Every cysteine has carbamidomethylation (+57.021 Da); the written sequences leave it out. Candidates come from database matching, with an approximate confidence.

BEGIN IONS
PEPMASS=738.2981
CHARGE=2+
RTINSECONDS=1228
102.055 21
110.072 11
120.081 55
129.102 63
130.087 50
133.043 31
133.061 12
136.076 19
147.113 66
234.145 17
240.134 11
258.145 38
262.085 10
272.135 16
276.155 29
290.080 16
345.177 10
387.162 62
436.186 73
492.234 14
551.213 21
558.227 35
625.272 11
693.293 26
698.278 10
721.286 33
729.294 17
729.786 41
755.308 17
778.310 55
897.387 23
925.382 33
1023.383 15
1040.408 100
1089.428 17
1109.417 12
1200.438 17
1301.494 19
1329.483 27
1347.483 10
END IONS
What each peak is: imm(E) = 102.055 | imm(F) = 120.081 | y1-H2O = 129.102 | y1-NH3 = 130.087 | imm(C(cam)) = 133.043 | imm(Y) = 136.076 | y1 = 147.113 | y2-H2O = 258.145 | CE-CO internal = 262.085 | b2 = 272.135 | y2 = 276.155 | CE internal = 290.080 | b3 = 387.162 | y3 = 436.186 | y4 = 551.213 | b5 = 558.227 | a6 = 693.293 | y5 = 698.278 | b6 = 721.286 | prec-H2O++ = 729.294 | prec-NH3++ = 729.786 | y6 = 755.308 | b7 = 778.310 | a8 = 897.387 | b8 = 925.382 | b9-NH3 = 1023.383 | b9 = 1040.408 | y9 = 1089.428 | b10 = 1200.438 | a11 = 1301.494 | b11 = 1329.483
Suggested sequence: RDDGNYGFDCEK (confidence 0.99)
Calculated monoisotopic mass: 1474.5783 Da; Intensity explained: 91%; Precursor neutral mass: 1474.582 Da; Stretches of unproven order: R1-D2, G4-N5

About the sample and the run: Digestion protease: trypsin. Fragmentation = HCD.